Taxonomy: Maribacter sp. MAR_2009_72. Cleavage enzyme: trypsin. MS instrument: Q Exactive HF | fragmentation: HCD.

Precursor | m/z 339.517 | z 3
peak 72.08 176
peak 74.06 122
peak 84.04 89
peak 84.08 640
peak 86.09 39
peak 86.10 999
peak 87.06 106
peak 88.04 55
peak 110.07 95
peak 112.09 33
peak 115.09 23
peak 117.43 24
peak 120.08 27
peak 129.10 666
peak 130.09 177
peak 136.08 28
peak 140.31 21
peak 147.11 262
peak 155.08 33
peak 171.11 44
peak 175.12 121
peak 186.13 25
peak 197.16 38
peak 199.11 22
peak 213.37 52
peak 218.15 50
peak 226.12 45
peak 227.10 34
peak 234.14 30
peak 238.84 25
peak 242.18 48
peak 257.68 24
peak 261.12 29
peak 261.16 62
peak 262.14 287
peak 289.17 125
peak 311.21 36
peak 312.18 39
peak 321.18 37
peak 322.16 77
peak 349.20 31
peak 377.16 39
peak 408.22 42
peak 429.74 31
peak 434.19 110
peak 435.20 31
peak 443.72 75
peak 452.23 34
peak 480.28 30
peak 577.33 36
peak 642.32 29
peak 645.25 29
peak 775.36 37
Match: LKLNNGDDK
P(correct): 0.99
Alternative assignments: n/a
Formula: C42H73N13O16
Theoretical neutral mass: 1015.5298 Da
Matched intensity: 69%
Backbone bonds with an ion: 6 of 8
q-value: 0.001
From protein: TonB-dependent receptor (V1I91_14010, A0ABU7IW86)
Neutral mass: 1015.529 Da
Order not shown by the fragments: L3-N5
Ion assignments: 74.06 (y1++), 84.08 (Imm-K-NH3), 86.10 (Imm-L/I), 87.06 (Imm-N), 88.04 (Imm-D), 129.10 (y1-H2O), 130.09 (y1-NH3), 147.11 (y1), 242.18 (b2), 262.14 (y2), 312.18 (b6-NH3++), 377.16 (y3), 434.19 (y4), 443.72 (y8-NH3++), 452.23 (y8++), 645.25 (y6-NH3), 775.36 (y7)